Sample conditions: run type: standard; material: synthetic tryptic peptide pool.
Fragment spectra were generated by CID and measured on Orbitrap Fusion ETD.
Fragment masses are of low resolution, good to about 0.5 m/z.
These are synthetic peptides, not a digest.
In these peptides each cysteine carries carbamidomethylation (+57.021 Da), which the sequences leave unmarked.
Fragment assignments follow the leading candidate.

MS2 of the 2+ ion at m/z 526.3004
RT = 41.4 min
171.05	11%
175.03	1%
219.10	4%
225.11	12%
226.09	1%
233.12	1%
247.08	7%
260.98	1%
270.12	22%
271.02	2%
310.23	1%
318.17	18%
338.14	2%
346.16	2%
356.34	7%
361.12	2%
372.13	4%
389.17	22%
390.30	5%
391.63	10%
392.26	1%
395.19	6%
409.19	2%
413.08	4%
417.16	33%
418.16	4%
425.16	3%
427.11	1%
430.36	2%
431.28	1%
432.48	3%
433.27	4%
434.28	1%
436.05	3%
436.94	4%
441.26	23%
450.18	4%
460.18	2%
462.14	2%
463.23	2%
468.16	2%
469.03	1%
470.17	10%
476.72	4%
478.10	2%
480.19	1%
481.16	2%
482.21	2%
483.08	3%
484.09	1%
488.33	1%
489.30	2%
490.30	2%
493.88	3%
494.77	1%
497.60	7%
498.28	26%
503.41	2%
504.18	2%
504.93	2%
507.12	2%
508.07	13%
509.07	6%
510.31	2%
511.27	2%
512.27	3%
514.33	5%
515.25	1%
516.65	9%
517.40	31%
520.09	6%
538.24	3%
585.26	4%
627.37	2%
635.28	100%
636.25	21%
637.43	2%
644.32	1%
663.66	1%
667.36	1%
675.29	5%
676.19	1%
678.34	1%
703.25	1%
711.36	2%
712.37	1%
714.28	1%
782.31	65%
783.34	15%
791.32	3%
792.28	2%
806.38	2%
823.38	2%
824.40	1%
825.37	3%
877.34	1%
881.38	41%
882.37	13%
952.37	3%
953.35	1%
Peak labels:
  338.14 y2
  425.16 y3
  538.24 y4
  635.28 y5
  318.17 y5++
  782.31 y6
  391.63 y6++
  881.38 y7
  441.26 y7++
  171.05 b2
  270.12 b3
  417.16 b4
  514.33 b5
  627.37 b6
  389.17 a4
  517.40 prec-H2O++
  418.16 b4 isotope
  515.25 b5 isotope
  636.25 y5 isotope
  783.34 y6 isotope
  882.37 y7 isotope
Putative peptide: AVVFPLSYR - 0.99
Modifications: none
Chemical formula: C51H78N12O12
Monoisotopic mass: 1050.5862 Da
Precursor mass error: +0.0 ppm
Cleavages seen: 6 of 8
Specificity: one end was not made by the enzyme
Order not fixed by the main ion series: A1-V2, Y8-R9